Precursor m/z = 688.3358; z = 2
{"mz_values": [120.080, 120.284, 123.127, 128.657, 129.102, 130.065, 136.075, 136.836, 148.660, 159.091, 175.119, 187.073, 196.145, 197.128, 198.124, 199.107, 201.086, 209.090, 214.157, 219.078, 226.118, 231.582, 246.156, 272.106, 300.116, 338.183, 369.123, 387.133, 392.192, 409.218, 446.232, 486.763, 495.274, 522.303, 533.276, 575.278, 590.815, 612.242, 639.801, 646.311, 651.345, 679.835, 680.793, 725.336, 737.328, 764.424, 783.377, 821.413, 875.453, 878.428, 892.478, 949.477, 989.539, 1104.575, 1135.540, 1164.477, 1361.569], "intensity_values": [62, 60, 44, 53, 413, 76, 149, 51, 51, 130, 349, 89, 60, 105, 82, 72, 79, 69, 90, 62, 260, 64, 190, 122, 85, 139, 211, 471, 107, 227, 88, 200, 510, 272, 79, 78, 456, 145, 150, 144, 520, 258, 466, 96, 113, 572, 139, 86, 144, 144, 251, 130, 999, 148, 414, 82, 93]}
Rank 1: C[Pyro-carbamidomethyl]KDPQLEIAYR
Chance of being right: 75%
Other candidates: none
Precursor neutral mass: 1374.657 Da
Marked peaks: y8 (989.54) | y6 (764.42) | y5 (651.35) | y8(2+) (495.27) | b3 (387.13) | y1 (175.12) | y4 (522.30) | int. PQ (226.12) | y7 (892.48) | y3 (409.22) | b3-H2O (369.12) | y8-NH3(2+) (486.76) | imm. Y (136.08) | y9 (1104.58) | b5 (612.24) | y7-NH3 (875.45) | y2 (338.18) | b2 (272.11) | y3-NH3 (392.19) | b6 (725.34) | int. PQ-CO (198.12)

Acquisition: The sample was sourced from Homo sapiens. Conditions of this sample: material: retinal pigment epithelium, organelle-enriched fraction; clinical group: early AMD (Minnesota Grading System stage 2). Peptides were produced with trypsin as the protease. Note that the instrument was Orbitrap Fusion Lumos.